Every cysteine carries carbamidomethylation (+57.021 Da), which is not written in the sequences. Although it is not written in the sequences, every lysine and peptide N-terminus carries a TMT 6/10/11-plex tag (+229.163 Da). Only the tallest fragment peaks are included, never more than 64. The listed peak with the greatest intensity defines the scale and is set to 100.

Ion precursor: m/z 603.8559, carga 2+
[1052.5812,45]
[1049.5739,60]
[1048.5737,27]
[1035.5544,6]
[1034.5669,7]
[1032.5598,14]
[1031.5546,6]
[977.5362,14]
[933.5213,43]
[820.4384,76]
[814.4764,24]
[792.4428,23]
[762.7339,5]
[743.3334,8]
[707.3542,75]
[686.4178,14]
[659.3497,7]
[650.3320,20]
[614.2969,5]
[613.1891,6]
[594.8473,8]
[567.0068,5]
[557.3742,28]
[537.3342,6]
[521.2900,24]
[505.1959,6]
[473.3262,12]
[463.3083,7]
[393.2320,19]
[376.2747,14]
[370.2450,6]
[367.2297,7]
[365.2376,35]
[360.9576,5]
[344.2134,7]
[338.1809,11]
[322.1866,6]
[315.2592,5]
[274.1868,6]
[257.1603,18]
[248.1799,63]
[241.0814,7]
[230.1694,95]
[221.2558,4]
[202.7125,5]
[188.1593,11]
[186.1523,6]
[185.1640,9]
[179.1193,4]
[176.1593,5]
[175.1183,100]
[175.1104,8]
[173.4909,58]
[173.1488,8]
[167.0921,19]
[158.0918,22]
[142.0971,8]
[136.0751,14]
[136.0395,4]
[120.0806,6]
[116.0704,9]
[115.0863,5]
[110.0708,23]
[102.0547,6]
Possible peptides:
  YQEGILVR, firm
Modifications: only the fixed ones
Molecular formula: C52[13C]4H92N13[15N]O15
Calculated monoisotopic mass: 1205.6971 Da
Bonds covered: 7 of 7
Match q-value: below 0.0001
Residues the ladder does not order: none
Marked peaks:
175.1183: y1
274.1868: y2
557.3742: y5
686.4178: y6
814.4764: y7
393.2320: b1
521.2900: b2
650.3320: b3
707.3542: b4
820.4384: b5
933.5213: b6
158.0918: y1-NH3
257.1603: y2-NH3
370.2450: y3-NH3
365.2376: a1
792.4428: a5
594.8473: p-H2O^2
102.0547: Imm-E
136.0751: Imm-Y
230.1694: tag ion

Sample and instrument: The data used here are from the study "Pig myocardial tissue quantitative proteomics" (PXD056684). Taxon: Sus scrofa domesticus. The study asks how low cumulative doses of doxorubicin affect the myocardium of pigs with pre-existing left ventricular pressure overload from aortic banding. Sixteen pigs were split into control, doxorubicin, banding and banding plus doxorubicin groups, and the heart tissue was analysed by TMT10plex quantitative proteomics, with groups mixed within each multiplex run. Sample conditions: strain: Large White; material: myocardial tissue. Enzymatic digestion was performed using trypsin. Spectra from Orbitrap Fusion, fragmentation method HCD.